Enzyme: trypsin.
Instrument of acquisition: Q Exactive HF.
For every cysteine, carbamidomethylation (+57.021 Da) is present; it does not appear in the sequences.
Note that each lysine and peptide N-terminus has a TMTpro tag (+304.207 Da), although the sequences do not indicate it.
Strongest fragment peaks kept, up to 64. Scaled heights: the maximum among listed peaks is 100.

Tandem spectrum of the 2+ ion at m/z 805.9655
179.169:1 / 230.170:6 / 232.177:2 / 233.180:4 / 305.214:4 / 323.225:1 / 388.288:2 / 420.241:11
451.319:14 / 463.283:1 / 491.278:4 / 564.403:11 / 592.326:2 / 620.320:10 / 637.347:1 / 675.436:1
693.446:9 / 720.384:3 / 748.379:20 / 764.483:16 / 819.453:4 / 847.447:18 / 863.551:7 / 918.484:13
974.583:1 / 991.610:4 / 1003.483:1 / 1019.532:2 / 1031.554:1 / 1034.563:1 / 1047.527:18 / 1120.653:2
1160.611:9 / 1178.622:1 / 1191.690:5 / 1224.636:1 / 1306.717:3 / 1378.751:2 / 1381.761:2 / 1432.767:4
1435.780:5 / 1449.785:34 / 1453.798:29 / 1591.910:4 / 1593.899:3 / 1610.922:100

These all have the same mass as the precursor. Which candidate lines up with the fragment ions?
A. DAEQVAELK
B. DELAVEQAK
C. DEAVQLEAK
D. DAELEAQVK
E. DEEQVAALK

Pick A, DAEQVAELK. Matching the b and y ions to the spectrum gives 16 for A, 4 for B, 8 for C, 8 for D and 6 for E.

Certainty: 99%
Assignments: 305.214 cleaved tag, 420.241 b1+, 451.319 y1+, 463.283 a2+, 491.278 b2+, 564.403 y2+, 592.326 a3+, 620.320 b3+, 675.436 y3-H2O+, 693.446 y3+, 720.384 a4+, 748.379 b4+, 764.483 y4+, 819.453 a5+, 847.447 b5+, 863.551 y5+, 918.484 b6+, 974.583 y6-NH3+, 991.610 y6+, 1019.532 a7+, 1047.527 b7+, 1120.653 y7+, 1160.611 b8+, 1191.690 y8+, 1610.922 parent+